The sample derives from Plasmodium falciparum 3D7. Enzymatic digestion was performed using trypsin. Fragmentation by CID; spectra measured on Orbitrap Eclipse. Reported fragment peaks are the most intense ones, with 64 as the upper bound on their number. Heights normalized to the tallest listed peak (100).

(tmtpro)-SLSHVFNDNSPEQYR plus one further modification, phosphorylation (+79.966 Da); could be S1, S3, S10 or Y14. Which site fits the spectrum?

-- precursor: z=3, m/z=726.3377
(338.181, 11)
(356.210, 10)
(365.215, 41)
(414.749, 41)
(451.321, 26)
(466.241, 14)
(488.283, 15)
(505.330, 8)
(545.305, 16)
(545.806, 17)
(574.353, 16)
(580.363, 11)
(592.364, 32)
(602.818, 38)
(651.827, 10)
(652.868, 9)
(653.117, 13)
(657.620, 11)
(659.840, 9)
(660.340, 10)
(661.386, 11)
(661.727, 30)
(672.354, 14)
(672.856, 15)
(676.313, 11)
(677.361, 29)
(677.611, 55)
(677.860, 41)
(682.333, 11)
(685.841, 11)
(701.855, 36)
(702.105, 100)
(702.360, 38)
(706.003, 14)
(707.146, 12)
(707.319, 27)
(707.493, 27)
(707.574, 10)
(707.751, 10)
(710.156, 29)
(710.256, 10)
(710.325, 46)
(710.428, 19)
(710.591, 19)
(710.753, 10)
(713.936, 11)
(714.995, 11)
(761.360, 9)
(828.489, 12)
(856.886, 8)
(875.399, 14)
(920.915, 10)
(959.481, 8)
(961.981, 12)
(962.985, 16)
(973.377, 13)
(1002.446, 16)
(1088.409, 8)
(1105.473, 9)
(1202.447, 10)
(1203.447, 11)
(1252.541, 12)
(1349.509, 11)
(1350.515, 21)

(tmtpro)-SLSHVFNDNS(ph)PEQYR, modified at S10. What is seen for y2 at 338.181 and y3 at 466.241 fits S10 and does not fit Y14. S10, not S3, is consistent with b4++ at 365.215, b5++ at 414.749 and b8++ at 602.818. Supporting ion data: b4++ at 365.215, b5++ at 414.749 and b8++ at 602.818. Fit: S10, not S1.

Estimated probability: 0.99
Peak labels: 365.215 -> b4++, 414.749 -> b5++, 602.818 -> b8++, 592.364 -> b3, 545.806 -> b7++ iso1, 574.353 -> b3-H2O, 545.305 -> b7++, 488.283 -> b6++, 466.241 -> y3, 875.399 -> y7-H3PO4, 973.377 -> y7, 828.489 -> b5, 338.181 -> y2, 1349.509 -> y10, 1203.447 -> y9 iso1, 1202.447 -> y9, 660.340 -> b9++ iso1, 356.210 -> b4-H2O++, 761.360 -> y6-H3PO4, 659.840 -> b9++, 505.330 -> b2, 1088.409 -> y8